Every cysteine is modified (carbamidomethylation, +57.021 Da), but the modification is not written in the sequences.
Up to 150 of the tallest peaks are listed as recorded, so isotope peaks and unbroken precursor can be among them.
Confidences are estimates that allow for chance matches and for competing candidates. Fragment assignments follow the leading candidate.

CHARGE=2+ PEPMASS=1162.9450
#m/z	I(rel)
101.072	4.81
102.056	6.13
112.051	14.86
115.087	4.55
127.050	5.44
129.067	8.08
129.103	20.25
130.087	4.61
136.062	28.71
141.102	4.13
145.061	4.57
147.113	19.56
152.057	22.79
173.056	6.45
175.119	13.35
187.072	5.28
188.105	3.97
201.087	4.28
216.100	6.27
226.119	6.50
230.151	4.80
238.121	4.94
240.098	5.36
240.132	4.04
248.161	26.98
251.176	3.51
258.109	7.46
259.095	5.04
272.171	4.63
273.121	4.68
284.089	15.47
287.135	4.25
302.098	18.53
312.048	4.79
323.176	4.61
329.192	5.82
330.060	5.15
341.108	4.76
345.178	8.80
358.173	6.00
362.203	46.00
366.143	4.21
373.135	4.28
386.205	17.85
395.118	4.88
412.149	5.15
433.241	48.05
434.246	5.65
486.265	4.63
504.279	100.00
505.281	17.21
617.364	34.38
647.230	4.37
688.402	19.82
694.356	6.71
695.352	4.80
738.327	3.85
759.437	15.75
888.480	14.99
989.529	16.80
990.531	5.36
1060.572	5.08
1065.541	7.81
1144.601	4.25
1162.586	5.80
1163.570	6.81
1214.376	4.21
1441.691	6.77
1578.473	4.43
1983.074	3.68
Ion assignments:
147.113  y1 +K
248.161  y2 +T
362.203  y3 +N
433.241  y4 +A
504.279  y5 +A
617.364  y6 +I
688.402  y7 +A
759.437  y8 +A
888.480  y9 +E
989.529  y10 +T
1060.572  y11 +A
129.067  b2 +GA
258.109  b3 +E
129.103  y1-H2O
130.087  y1-NH3
230.151  y2-H2O
345.178  y3-NH3
486.265  y5-H2O
240.098  b3-H2O
412.149  b5-H2O
101.072  a2
145.061  internal-GD-CO
173.056  internal-GD
187.072  internal-EG
188.105  internal-NT-CO
201.087  internal-AE
216.100  internal-NT
259.095  internal-EE
284.089  internal-EGD-H2O
287.135  internal-ANT
302.098  internal-EGD
358.173  internal-AANT
373.135  internal-AEGD
102.056  E immonium
434.246  y4 isotope
505.281  y5 isotope
990.531  y10 isotope
Rank 1: GAEGDEEGGS[Phospho]DT[Phospho]ATEAAIAANTK, 99%
Modifications: phosphorylation on S10 and phosphorylation on T12 | Chemical formula: C85H139N25O47P2 | Calculated mass: 2323.8730 Da | Mass error: +1.0 ppm | Bond coverage: 13 of 22 | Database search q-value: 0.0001 | Source protein: Hormone-sensitive lipase (NCU06809, Q7RV33) | Protein positions: 766-788 | Precursor neutral mass: 2323.875 Da | Order not fixed by the main ion series: G1-A2, G4-T12

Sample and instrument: Species of origin: Neurospora crassa. Enzymatic digestion was performed using trypsin. Acquisition was done on Q Exactive.